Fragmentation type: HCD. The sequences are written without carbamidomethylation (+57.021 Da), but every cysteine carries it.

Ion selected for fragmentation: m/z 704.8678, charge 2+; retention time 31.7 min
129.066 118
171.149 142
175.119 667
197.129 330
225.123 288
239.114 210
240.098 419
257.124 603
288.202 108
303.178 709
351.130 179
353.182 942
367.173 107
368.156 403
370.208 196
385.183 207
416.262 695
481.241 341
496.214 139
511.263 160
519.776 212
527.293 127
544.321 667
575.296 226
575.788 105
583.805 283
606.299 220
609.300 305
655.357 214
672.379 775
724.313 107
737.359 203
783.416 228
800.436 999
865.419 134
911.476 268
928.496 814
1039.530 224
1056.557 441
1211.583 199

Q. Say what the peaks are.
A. y1 (175.119), y2 (303.178), y3 (416.262), y4 (544.321), y5 (672.379), y6 (800.436), y7 (928.496), y8 (1056.557), b2 (225.123), b3 (353.182), b4 (481.241), b5 (609.300), b6 (737.359), b7 (865.419), y4-NH3 (527.293), y5-NH3 (655.357), y6-NH3 (783.416), y7-NH3 (911.476), y8-NH3 (1039.530), a2 (197.129), QQ internal (257.124), IQQ internal (370.208), QQQ internal (385.183)

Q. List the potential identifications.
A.
* (pyro)-QIQQQQQQLQR [0.99]